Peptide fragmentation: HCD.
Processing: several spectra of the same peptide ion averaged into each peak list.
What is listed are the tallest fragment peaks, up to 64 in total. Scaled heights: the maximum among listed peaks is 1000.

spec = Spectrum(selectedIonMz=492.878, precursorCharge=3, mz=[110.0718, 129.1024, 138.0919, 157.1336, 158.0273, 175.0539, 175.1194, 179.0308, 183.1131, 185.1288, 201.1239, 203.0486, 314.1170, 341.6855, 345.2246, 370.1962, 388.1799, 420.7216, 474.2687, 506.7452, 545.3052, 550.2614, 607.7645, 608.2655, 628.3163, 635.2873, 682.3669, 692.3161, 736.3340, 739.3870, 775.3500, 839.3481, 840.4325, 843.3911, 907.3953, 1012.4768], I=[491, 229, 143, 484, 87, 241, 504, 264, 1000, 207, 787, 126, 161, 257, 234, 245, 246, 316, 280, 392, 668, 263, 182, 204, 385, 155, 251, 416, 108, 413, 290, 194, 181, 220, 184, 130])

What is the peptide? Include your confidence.
EVC(+45.99)SGDTGHAEAVR (secure)

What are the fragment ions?
110.0718 is imm(H); 175.1194 is y1; 201.1239 is a2; 341.6855 is y6 2+; 345.2246 is y3; 370.1962 is y7 2+; 420.7216 is y8 2+; 474.2687 is y4; 506.7452 is y10 2+; 545.3052 is y5; 550.2614 is y11 2+; 682.3669 is y6; 739.3870 is y7; 840.4325 is y8; 1012.4768 is y10

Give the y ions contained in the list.
y1, y3, y4, y5, y6, y7, y8, y10 and y11.

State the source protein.
Peptide methionine sulfoxide reductase MsrA (msrA, P0A744), residues 85 to 98.

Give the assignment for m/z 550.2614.
m/z 550.2614: y11 2+, the last 11 residues (SGDTGHAEAVR), charge 2+.